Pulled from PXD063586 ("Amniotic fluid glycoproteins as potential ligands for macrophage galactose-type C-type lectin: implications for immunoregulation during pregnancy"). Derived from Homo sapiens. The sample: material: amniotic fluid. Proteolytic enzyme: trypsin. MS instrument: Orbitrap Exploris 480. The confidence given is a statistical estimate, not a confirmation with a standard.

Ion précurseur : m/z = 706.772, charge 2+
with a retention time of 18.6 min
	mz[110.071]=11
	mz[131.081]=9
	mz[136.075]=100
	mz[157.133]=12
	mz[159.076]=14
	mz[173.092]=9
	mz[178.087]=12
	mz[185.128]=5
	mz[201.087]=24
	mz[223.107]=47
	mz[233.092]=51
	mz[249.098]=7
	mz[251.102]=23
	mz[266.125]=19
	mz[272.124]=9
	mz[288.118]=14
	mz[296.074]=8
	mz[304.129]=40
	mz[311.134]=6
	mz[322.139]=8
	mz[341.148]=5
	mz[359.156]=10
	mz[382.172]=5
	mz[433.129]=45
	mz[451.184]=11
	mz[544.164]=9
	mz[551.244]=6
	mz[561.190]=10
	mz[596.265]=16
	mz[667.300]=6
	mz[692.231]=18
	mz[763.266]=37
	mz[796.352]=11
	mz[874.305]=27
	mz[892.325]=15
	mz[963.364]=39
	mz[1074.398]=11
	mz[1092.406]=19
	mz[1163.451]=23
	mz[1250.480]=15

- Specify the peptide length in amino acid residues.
  Peptide length = 12 residues.

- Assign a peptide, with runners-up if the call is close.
  YSAEAQAMQHQC(+45.99)
Conf.: near certain
Close rivals: none in contention

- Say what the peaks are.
  immonium H at 110.071, SA-CO internal at 131.081, immonium Y at 136.075, SA internal at 159.076, AE-CO internal at 173.092, AE internal at 201.087, a2 at 223.107, b2-H2O at 233.092, b2 at 251.102, QH internal at 266.125, AEA internal at 272.124, SAE internal at 288.118, y2 at 296.074, b3-H2O at 304.129, b3 at 322.139, SAEA internal at 359.156, y3 at 433.129, b4 at 451.184, y4-NH3 at 544.164, y4 at 561.190, y5 at 692.231, y6 at 763.266, y7-NH3 at 874.305

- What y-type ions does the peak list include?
  y2, y3, y4, y5 and y6.